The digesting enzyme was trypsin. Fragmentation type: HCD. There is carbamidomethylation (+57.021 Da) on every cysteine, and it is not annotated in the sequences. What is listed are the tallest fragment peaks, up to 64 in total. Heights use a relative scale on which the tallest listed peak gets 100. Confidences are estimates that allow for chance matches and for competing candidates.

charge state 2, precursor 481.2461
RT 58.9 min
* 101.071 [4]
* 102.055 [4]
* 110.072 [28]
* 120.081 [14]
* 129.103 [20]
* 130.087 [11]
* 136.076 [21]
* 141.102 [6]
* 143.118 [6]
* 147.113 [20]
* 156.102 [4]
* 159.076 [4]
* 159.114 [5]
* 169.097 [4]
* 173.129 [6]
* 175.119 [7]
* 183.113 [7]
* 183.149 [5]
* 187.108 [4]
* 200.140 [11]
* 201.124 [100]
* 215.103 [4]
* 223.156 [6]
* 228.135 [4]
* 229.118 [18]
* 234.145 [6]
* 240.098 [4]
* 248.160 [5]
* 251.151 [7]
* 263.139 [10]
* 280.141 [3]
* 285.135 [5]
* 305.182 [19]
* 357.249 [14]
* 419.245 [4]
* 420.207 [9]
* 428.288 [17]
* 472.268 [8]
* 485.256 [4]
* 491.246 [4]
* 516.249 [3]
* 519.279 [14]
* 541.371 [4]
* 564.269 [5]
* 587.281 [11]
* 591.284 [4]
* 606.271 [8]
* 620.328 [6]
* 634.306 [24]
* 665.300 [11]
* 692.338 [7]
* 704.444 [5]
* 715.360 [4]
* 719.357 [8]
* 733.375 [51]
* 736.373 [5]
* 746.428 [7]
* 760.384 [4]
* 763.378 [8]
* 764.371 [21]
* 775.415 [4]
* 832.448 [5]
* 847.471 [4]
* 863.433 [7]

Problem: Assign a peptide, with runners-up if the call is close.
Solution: DIVDVDGTK (confidence 99%)

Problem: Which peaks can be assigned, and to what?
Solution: 129.103 (y1-H2O); 130.087 (y1-NH3); 147.113 (y1); 159.076 (GT internal); 187.108 (VD-CO internal); 201.124 (a2); 215.103 (VD internal); 229.118 (b2); 248.160 (y2); 305.182 (y3); 420.207 (y4); 519.279 (y5); 634.306 (y6); 715.360 (y7-H2O); 733.375 (y7)

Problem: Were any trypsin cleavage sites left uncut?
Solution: No site was missed.

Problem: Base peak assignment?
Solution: That's a2 at m/z 201.124, in other words the first 2 residues (DI), charge 1+, minus CO.

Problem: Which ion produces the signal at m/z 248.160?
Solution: That peak, m/z 248.160, is y2: the last 2 residues (TK), charge 1+.

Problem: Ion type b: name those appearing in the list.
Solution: b2.